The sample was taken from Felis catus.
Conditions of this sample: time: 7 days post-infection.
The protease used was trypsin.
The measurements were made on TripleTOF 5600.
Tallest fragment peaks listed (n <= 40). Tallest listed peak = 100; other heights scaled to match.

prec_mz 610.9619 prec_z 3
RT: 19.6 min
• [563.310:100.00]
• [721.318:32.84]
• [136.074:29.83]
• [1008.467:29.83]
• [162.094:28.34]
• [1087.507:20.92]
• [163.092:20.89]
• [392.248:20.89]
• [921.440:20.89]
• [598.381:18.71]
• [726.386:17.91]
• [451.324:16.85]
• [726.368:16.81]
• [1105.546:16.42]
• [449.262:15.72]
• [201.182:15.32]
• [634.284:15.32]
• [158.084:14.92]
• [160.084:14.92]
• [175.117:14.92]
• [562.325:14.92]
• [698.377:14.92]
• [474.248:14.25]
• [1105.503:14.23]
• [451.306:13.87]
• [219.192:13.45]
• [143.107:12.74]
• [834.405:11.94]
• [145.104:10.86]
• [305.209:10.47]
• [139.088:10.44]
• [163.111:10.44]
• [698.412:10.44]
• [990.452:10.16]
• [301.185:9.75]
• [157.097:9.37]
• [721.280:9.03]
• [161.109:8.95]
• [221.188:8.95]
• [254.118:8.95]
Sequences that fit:
* [iTRAQ8plex]-SGNYPSSLSNETDR (confident, 99%)
Mods: an iTRAQ 8-plex tag on the N-terminus; Molecular formula: C68[13C]7H119N22[15N]O30; Precursor error: -3.3 ppm; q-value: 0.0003; Species: Felis catus; Precursor neutral mass: 1829.864 Da
Peak labels: 563.310 [b(3)], 721.318 [y(6)], 136.074 [imm Y], 1008.467 [y(9)], 1087.507 [y(10)-H2O], 392.248 [b(1)], 921.440 [y(8)], 726.368 [b(4)], 449.262 [b(2)], 634.284 [y(5)], 175.117 [y(1)], 1105.503 [y(10)], 834.405 [y(7)], 990.452 [y(9)-H2O]